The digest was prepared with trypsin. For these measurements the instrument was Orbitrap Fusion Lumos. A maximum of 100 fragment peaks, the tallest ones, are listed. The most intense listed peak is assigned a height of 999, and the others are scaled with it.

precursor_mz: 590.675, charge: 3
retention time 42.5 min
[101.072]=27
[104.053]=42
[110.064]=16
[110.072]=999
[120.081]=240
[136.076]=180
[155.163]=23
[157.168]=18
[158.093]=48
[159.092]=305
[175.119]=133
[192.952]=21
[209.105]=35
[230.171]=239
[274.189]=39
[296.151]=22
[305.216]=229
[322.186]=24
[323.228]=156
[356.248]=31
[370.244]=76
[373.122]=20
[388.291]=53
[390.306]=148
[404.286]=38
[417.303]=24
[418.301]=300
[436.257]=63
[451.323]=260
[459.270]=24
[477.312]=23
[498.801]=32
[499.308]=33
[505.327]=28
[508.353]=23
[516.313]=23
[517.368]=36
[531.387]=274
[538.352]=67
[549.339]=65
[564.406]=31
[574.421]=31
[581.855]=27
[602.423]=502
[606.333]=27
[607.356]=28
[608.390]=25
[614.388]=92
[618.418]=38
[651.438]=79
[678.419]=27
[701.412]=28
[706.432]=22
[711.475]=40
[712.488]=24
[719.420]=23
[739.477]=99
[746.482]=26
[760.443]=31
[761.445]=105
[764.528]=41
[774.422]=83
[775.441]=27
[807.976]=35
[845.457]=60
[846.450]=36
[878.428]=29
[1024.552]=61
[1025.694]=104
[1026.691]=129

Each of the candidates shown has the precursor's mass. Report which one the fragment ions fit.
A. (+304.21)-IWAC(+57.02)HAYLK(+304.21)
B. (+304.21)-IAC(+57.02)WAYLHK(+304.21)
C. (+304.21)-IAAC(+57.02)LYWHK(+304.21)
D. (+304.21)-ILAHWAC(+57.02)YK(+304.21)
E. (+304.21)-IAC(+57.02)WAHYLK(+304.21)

D, namely (+304.21)-ILAHWAC(+57.02)YK(+304.21). A count of matched b and y ions gives 3 for A, 2 for B, 2 for C, 10 for D and 3 for E.

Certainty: high, 99%
Ion assignments: H immonium = 110.07, Y immonium = 136.08, W immonium = 159.09, AH internal = 209.11, intact tag = 305.22, b4^2 = 370.24, a1 = 390.31, b1 = 418.30, y1 = 451.32, b6^2 = 498.80, b2 = 531.39, b3 = 602.42, y2 = 614.39, b4 = 739.48, y3 = 774.42, y4 = 845.46